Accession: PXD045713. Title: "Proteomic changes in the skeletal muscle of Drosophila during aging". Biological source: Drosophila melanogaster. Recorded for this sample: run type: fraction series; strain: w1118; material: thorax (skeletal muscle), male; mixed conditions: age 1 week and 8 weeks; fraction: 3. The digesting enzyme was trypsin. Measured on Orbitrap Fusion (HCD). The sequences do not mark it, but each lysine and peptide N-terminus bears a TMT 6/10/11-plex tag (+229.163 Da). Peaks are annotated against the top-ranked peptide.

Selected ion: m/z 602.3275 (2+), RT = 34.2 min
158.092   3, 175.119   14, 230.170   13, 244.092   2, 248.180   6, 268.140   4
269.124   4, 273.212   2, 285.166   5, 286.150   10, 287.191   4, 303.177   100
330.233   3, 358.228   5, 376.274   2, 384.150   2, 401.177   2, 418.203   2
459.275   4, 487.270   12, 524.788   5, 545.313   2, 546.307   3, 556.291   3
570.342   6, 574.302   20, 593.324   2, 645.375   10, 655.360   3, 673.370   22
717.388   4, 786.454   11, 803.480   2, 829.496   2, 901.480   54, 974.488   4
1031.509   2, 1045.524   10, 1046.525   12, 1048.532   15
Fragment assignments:
mz,ion
175.119,y_1
303.177,y_2
418.203,y_3
717.388,y_6
287.191,b_1
358.228,b_2
487.270,b_3
574.302,b_4
673.370,b_5
786.454,b_6
901.480,b_7
158.092,y_1-17
285.166,y_2-18
286.150,y_2-17
401.177,y_3-17
556.291,b_4-18
655.360,b_5-18
330.233,a_2
459.275,a_3
546.307,a_4
645.375,a_5
593.324,precursor-18^2
244.092,internal DQ
230.170,intact tag
Peptide call: GAESVLDQR
Probability: 99%
Molecular formula: C47[13C]4H87N14[15N]O18 | Theoretical neutral mass: 1202.6458 Da | Precursor mass error: -4.4 ppm | Share of listed intensity explained: 79% | Bonds covered: 8 of 8 | Source protein: Muscle-specific protein 300 kDa (Msp300, M9MRD1) | Species: Drosophila melanogaster | Neutral mass: 1202.640 Da | Order taken from the database: none